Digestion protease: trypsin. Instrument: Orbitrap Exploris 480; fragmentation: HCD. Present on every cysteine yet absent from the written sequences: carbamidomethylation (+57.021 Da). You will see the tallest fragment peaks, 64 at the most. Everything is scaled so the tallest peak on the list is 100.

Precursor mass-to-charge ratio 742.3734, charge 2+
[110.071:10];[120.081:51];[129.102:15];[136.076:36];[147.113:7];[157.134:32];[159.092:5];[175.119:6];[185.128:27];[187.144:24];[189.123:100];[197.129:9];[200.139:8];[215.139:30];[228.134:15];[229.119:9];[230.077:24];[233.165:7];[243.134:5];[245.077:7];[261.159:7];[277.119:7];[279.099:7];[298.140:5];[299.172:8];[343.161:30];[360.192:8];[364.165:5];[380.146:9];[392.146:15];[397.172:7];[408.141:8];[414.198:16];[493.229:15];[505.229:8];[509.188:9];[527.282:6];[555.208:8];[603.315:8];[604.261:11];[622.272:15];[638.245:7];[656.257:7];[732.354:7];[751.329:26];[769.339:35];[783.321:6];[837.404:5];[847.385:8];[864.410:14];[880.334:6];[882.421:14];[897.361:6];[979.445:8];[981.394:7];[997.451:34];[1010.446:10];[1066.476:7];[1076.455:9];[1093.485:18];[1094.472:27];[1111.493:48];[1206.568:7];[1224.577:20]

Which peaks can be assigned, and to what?
189.123 y2 +IG | 215.139 b2 +LT | 493.229 b4 +YD | 622.272 b5 +E | 769.339 b6 +F | 882.421 b7 +L | 997.451 b8 +D | 1111.493 b9 +N | 1224.577 b10 +L | 197.129 b2-H2O | 360.192 b3-H2O | 604.261 b5-H2O | 751.329 b6-H2O | 864.410 b7-H2O | 979.445 b8-H2O | 1093.485 b9-H2O | 1094.472 b9-NH3 | 1206.568 b10-H2O | 187.144 a2 | 157.134 internal LA-CO | 185.128 internal LA | 200.139 internal NL-CO | 228.134 internal NL | 229.119 internal LD | 230.077 internal DN | 233.165 internal FL-CO | 245.077 internal DE | 261.159 internal FL | 277.119 internal EF | 279.099 internal YD | 299.172 internal NLA | 343.161 internal LDN | 380.146 internal TYD | 392.146 internal DEF | 408.141 internal YDE | 414.198 internal DNLA | 505.229 internal DEFL | 509.188 internal TYDE | 555.208 internal YDEF | 120.081 Imm-F | 136.076 Imm-Y

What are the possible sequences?
LTYDEFLDNLAIG
Confidence: 99%

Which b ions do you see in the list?
b2, b4, b5, b6, b7, b8, b9 and b10.

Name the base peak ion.
m/z 189.123, ion y2, the last 2 residues (IG), charge 1+.

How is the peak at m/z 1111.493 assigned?
At m/z 1111.493: b9, corresponding to the first 9 residues (LTYDEFLDN), charge 1+.